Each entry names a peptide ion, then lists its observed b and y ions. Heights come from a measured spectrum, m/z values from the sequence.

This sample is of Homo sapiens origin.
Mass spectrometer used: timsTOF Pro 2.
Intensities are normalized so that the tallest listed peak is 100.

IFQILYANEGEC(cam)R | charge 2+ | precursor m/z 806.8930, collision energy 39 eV
261.16	29	b2
389.22	39	b3
502.30	26	b4
521.21	55	y4
615.39	12	b5
650.26	30	y5
764.30	23	y6
835.34	11	y7
998.40	100	y8
1111.48	39	y9
1224.57	24	y10
1352.63	22	y11

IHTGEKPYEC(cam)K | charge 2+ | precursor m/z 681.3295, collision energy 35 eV
538.26	100	b5
696.30	91	y5
1010.46	17	y8
1055.52	45	b9
1111.51	36	y9

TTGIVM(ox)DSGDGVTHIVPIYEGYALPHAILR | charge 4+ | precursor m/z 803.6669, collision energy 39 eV
203.10	3	b2
288.20	2	y2
305.20	5	y5++
353.72	36	y6++
373.21	22	b4
401.29	6	y3
410.26	9	y7++
445.78	4	y8++
472.28	9	b5
472.32	10	y4
527.31	9	y9++
555.82	8	y10++
609.38	12	y5
620.35	8	y11++
694.31	3	b14++
701.88	6	y12++
706.44	100	y6
734.34	1	b7
750.85	2	b15++
758.42	2	y13++
800.39	5	b16++
806.95	5	y14++
819.52	25	y7
821.37	1	b8
856.48	3	y15++
890.56	17	y8
905.46	4	b18++
1051.51	2	b20++
1053.62	11	y9
1080.02	2	b21++
1110.64	9	y10
1161.55	3	b22++
1239.66	8	y23++
1239.68	13	y11
1370.67	1	b26++
1402.75	5	y12
1406.19	1	b27++
1515.83	2	y13
1599.77	2	b16
1612.88	3	y14

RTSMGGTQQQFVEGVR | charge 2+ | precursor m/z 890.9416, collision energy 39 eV
331.21	60	y3
559.32	37	y5
819.38	100	b8
947.44	18	b9
1450.67	15	b13
1606.76	38	b15

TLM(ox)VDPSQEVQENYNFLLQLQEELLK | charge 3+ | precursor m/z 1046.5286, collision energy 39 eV
260.20	15	y2
362.17	32	b3
373.28	19	y3
461.24	71	b4
502.32	100	y4
557.33	65	y9++
576.27	14	b5
613.87	29	y10++
631.37	30	y5
687.41	13	y11++
759.42	39	y6
760.35	57	b7
825.96	38	y13++
872.51	15	y7
882.98	33	y14++
888.41	15	b8
1000.57	67	y8
1017.46	35	b9
1113.65	67	y9
1116.52	28	b10
1125.59	92	y18++
1226.74	59	y10
1244.58	14	b11
1281.66	32	y21++
1339.17	28	y22++
1373.63	30	b12
1373.80	14	y11
1388.71	72	y23++
1462.22	29	y24++
1487.85	43	y12

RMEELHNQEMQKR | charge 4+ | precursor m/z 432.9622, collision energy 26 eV
288.15	49	b2
303.21	24	y2
398.69	58	b6++
417.19	21	b3
431.27	80	y3
455.71	43	b7++
519.74	23	b8++
535.76	67	y8++
546.23	100	b4
562.31	18	y4
584.26	81	b9++
659.32	23	b5
691.36	21	y5
910.42	9	b7
933.46	26	y7

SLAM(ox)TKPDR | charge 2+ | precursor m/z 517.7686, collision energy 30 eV
272.16	70	b3
387.20	30	y3
419.20	17	b4
515.29	100	y4
616.34	35	y5
834.41	99	y7